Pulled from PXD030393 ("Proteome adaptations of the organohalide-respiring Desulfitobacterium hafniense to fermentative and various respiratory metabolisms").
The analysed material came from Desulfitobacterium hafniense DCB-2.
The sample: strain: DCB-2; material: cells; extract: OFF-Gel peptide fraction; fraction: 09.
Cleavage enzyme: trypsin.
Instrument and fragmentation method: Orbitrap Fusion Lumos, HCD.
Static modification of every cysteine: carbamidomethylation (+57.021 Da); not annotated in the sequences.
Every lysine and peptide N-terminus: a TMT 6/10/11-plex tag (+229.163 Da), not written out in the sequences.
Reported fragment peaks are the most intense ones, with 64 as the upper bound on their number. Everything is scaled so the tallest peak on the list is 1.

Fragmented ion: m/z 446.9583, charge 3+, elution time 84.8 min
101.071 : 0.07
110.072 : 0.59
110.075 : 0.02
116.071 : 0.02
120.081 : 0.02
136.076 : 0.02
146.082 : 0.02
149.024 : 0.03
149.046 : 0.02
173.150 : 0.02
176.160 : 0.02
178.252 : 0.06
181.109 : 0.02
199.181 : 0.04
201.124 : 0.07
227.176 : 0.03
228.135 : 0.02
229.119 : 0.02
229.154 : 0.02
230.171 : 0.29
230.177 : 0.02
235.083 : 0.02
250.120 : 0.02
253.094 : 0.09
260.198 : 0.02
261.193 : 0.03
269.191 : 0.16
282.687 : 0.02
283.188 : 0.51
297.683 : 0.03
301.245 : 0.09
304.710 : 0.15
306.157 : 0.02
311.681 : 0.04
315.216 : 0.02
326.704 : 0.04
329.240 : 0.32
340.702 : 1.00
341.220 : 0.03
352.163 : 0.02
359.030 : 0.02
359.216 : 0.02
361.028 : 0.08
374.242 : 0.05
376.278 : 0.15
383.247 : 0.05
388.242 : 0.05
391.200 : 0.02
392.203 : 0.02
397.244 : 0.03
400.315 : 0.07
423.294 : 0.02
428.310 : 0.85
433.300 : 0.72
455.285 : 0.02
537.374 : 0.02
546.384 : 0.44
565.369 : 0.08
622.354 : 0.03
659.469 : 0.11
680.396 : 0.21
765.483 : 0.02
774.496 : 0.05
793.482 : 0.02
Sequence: VVHDLLGK
How sure: almost certain, 99%
Modified residues: only the fixed ones
Monoisotopic mass: 1337.8437 Da
Explained intensity: 82%
Bond coverage: 7 of 7
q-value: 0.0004
Organism: Desulfitobacterium hafniense
Observed mass: 1337.853 Da
Fragment matches: H immonium (110.072), internal-LL-CO (199.181), internal-DL-CO (201.124), internal-LL (227.176), internal-DL (229.119), tag ion (230.171), internal-HD (253.094), b_3++ (283.188), a_1 (301.245), b_1 (329.240), b_4++ (340.702), internal-VHD (352.163), y_1 (376.278), b_5-H2O++ (388.242), b_5++ (397.244), a_2 (400.315), b_2 (428.310), y_2 (433.300), a_3 (537.374), y_3 (546.384), b_3 (565.369), y_4 (659.469), b_4 (680.396), a_5 (765.483), y_5 (774.496), b_5 (793.482)